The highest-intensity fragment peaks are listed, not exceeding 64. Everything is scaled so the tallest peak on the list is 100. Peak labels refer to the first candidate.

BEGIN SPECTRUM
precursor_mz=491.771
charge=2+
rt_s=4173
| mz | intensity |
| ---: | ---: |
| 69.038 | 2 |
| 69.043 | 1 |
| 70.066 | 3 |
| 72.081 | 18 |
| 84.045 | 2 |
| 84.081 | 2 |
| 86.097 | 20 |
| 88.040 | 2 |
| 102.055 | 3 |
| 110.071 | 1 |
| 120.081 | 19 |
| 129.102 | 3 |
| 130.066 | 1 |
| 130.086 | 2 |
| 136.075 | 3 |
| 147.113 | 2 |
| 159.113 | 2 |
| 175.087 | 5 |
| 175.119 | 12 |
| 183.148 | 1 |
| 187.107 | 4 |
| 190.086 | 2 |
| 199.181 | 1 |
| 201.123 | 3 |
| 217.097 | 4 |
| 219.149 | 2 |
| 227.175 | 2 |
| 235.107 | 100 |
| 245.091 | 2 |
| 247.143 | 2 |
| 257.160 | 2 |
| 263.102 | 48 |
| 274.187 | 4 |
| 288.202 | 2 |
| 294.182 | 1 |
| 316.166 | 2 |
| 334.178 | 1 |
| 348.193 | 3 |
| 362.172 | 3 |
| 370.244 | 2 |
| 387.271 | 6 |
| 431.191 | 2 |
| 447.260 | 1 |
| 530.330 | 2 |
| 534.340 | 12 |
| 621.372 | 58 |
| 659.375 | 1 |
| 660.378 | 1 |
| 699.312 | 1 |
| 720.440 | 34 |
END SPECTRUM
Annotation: imm(V) = 72.08, imm(L/I) = 86.10, a1 = 88.04, imm(F) = 120.08, int(VS-CO) = 159.11, y1 = 175.12, int(VS) = 187.11, int(FV-CO) = 219.15, a2 = 235.11, b2-H2O = 245.09, int(FV) = 247.14, y2-NH3 = 257.16, b2 = 263.10, y2 = 274.19, a3 = 334.18, int(SFL) = 348.19, b3 = 362.17, y3-NH3 = 370.24, y3 = 387.27, b4-H2O = 431.19, int(VSFL) = 447.26, y4 = 534.34, y5 = 621.37, y6 = 720.44
Top hit: DFVSFLVR
Confidence: 99%
Not ruled out: none close
Elemental formula: C47H71N11O12; Theoretical neutral mass: 981.5284 Da; Matched intensity: 87%; Bonds covered: 6 of 7; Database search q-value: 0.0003; Protein match: RNA helicase (PSYICH_LOCUS7741, A0A9P0CNC9); Observed mass: 981.527 Da

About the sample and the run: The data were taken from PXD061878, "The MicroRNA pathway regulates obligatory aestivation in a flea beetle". Sampled organism(s): Psylliodes chrysocephalus. The sample: material: whole body, adult females (pool of 4). Cleaved with trypsin. Mass spectrometer Q Exactive, fragmentation HCD.